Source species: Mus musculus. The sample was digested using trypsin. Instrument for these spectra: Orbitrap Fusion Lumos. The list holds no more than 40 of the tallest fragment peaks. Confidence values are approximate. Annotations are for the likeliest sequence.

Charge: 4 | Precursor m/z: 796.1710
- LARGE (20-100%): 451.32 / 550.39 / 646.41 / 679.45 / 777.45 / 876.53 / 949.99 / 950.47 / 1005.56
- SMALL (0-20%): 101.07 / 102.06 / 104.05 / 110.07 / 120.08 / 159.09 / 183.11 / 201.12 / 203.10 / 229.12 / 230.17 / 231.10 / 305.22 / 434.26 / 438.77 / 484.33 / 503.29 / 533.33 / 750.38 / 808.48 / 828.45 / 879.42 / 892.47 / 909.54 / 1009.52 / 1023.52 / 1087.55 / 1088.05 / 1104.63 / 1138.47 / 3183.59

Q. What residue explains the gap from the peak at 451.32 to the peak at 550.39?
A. The gap equals 99.07 and corresponds to valine (V), which has a residue mass of 99.07.

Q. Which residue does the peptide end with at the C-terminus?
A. K = lysine.

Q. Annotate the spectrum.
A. y1+ +K(tmtpro) 451.32, y2+ +V 550.39, y4+ +EE 808.48, y5+ +T 909.54, b1+ +(tmtpro)-E 434.26, b2+ +V 533.33, b3+ +L 646.41, b4+ +M 777.45, b5+ +V 876.53, b6+ +E 1005.56, b7+ +V 1104.63, b13++ 892.47, b14++ +D 949.99, b15++ +F 1023.52, b16++ +Q 1087.55, int(VT-H2O) 183.11, int(VT) 201.12, int(TE-CO) 203.10, int(VE) 229.12, int(TE) 231.10, Q immonium 101.07, E immonium 102.06, M immonium 104.05, H immonium 110.07, F immonium 120.08, whole tag 305.22, b16++ isotope 1088.05

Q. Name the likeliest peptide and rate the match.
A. (tmtpro)-EVLMVEVENVAHEDFQVTEEVK(tmtpro)
Certainty: very high